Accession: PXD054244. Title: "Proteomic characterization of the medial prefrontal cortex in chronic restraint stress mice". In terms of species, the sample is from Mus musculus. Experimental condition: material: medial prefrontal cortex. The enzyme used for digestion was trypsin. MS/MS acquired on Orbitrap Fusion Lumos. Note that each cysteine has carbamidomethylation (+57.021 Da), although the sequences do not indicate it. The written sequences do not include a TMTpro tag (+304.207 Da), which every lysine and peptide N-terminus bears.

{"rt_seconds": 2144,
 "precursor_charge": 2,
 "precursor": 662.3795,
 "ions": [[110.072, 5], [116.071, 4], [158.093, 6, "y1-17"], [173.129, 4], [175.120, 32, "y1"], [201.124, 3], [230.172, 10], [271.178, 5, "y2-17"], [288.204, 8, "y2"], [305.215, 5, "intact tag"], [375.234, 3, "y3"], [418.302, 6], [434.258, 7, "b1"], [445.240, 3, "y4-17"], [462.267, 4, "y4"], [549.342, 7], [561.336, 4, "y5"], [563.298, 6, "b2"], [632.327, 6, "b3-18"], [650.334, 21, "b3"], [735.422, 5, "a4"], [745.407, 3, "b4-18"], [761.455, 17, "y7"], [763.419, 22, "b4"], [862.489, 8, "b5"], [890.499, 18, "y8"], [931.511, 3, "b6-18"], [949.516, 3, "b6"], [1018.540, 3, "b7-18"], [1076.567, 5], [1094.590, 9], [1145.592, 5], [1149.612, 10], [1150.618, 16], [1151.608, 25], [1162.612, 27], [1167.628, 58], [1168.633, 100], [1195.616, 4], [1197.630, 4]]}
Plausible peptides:
1. EESIVSSLR [0.99]
Mods: only the fixed ones | Formula: C50[13C]7H99N13[15N]2O20 | Calculated mass: 1322.7366 Da | Precursor mass error: +5.9 ppm | Matched intensity: 39% | Protein match: ADP-ribosylation factor GTPase-activating protein 3 (Arfgap3, Q9D8S3) | Species: Mus musculus | Measured neutral mass: 1322.744 Da | Order not shown by the fragments: none